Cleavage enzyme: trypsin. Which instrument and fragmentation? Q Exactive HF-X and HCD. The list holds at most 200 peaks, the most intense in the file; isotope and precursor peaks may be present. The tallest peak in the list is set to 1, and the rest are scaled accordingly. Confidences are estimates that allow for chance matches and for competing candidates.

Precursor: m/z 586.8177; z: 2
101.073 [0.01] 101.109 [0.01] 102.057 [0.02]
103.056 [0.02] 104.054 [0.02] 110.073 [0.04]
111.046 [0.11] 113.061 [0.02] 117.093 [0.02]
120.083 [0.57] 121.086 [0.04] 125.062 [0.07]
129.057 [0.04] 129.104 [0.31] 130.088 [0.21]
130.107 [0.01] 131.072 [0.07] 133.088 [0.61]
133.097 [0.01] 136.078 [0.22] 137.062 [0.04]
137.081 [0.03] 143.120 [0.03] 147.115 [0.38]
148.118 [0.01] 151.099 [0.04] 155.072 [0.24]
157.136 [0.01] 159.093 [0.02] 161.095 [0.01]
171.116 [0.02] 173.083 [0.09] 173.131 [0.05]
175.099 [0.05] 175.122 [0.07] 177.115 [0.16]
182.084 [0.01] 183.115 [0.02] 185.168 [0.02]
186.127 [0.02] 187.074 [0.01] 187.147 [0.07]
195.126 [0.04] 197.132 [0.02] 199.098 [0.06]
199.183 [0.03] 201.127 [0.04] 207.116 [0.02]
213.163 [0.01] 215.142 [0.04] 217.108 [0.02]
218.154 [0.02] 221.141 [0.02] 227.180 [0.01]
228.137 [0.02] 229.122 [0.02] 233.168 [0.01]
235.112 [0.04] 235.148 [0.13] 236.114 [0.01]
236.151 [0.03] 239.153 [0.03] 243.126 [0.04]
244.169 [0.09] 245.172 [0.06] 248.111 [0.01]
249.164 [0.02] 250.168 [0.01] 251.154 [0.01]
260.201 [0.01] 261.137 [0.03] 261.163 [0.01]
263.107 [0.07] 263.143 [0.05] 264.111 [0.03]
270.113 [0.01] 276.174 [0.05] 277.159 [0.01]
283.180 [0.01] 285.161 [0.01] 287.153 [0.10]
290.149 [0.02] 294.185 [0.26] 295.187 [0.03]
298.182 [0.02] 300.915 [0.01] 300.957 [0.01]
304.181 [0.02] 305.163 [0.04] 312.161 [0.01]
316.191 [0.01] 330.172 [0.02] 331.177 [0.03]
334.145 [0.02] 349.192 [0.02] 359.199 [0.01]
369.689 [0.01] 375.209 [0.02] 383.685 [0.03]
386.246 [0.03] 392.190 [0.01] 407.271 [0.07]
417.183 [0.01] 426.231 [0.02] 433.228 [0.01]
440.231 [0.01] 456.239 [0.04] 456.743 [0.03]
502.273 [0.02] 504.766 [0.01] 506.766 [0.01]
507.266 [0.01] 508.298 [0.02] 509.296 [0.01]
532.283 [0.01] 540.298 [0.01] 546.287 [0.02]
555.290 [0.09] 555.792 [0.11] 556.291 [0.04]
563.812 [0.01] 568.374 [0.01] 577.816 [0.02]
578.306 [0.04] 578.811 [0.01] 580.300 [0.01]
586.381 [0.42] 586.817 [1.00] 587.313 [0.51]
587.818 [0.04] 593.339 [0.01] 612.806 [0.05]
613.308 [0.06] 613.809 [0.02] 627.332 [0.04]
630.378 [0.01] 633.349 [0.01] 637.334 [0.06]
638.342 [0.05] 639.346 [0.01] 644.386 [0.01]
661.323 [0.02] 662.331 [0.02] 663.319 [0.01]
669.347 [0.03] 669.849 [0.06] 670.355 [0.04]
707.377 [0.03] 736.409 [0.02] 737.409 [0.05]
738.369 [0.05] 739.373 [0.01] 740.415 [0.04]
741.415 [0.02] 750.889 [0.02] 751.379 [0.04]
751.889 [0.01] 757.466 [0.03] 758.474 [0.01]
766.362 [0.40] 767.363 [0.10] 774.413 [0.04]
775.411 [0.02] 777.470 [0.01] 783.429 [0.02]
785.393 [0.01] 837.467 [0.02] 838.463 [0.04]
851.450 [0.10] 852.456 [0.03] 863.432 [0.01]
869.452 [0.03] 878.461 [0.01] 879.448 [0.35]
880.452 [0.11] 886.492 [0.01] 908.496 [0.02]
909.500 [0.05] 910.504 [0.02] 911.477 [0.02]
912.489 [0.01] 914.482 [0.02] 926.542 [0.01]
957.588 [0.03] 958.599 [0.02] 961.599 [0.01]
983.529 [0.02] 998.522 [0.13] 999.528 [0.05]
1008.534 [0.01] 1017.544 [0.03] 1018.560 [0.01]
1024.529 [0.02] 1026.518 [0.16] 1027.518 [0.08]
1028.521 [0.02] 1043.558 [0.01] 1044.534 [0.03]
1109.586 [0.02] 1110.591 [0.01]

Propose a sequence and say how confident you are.
FREFGELFK (probable)

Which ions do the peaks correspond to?
101.109 → imm(K)
102.057 → imm(E)
120.083 → imm(F)
121.086 → imm(F) 13C
129.104 → y1-H2O
130.088 → y1-NH3
130.107 → y1-H2O 13C
147.115 → y1
148.118 → y1 13C
276.174 → y2-H2O
277.159 → y2-NH3
287.153 → b2-NH3
294.185 → y2
295.187 → y2 13C
304.181 → b2
383.685 → b6²⁺
407.271 → y3
433.228 → b3
440.231 → b7²⁺
577.816 → precursor-H2O²⁺
578.306 → precursor-NH3²⁺
578.811 → precursor-NH3²⁺ 13C
580.300 → b4
586.817 → precursor²⁺
587.313 → precursor²⁺ 13C
587.818 → precursor²⁺ 13C2
593.339 → y5
738.369 → a6
739.373 → a6 13C
766.362 → b6
767.363 → b6 13C
851.450 → a7
852.456 → a7 13C
869.452 → y7
879.448 → b7
880.452 → b7 13C
998.522 → a8
999.528 → a8 13C
1008.534 → y8-NH3
1026.518 → b8
1027.518 → b8 13C
1028.521 → b8 13C2
Probably co-isolated: FDATVEVAYR (2+), giving y1 175.122, b2 263.107, b3 334.145, y4 508.298, y5 637.334, y6 736.409, y8 908.496